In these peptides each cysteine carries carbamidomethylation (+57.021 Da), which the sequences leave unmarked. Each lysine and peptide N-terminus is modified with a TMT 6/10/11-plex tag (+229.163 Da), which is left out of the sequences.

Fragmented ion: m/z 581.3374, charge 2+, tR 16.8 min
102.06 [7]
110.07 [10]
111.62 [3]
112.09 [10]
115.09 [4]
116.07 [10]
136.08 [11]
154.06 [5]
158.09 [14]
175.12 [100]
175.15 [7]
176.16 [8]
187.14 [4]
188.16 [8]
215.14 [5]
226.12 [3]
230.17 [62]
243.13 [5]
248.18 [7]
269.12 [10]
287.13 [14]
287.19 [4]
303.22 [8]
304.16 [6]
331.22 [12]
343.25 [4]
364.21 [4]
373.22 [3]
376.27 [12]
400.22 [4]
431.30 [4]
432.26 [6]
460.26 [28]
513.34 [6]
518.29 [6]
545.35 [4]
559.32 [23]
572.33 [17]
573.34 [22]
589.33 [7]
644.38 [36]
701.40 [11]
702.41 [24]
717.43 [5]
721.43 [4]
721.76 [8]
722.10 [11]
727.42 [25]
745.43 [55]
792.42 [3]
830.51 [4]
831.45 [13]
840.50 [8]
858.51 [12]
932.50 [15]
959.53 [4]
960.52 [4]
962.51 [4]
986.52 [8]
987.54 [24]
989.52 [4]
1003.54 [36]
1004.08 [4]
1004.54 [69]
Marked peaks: [(175.12, "y1"), (304.16, "y2"), (518.29, "y4"), (589.33, "y5"), (702.41, "y6"), (831.45, "y7"), (331.22, "b1"), (460.26, "b2"), (573.34, "b3"), (644.38, "b4"), (745.43, "b5"), (858.51, "b6"), (158.09, "y1-NH3"), (287.13, "y2-NH3"), (400.22, "y3-NH3"), (727.42, "b5-H2O"), (840.50, "b6-H2O"), (303.22, "a1"), (432.26, "a2"), (545.35, "a3"), (717.43, "a5"), (572.33, "precursor-H2O 2+"), (187.14, "internal TI-CO"), (215.14, "internal TI"), (243.13, "internal EL"), (102.06, "imm. E"), (112.09, "imm. R-NH3"), (230.17, "whole tag")]
Top candidate: TELATIER
Certainty: 0.99
PTMs: only the fixed ones; Formula: C47[13C]4H89N12[15N]O17; Calculated monoisotopic mass: 1160.6604 Da; Matched intensity: 59%; Bond coverage: 7 of 7; Protein's organism: Gallus gallus; Order not fixed by the main ion series: none

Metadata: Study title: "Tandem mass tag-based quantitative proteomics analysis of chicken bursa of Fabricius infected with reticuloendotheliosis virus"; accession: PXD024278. Taxon: Gallus gallus. Conditions of this sample: strain: specific-pathogen-free chicken; material: bursa of Fabricius; fraction: 5. Proteolytic enzyme: trypsin. Measured on Q Exactive Plus (HCD).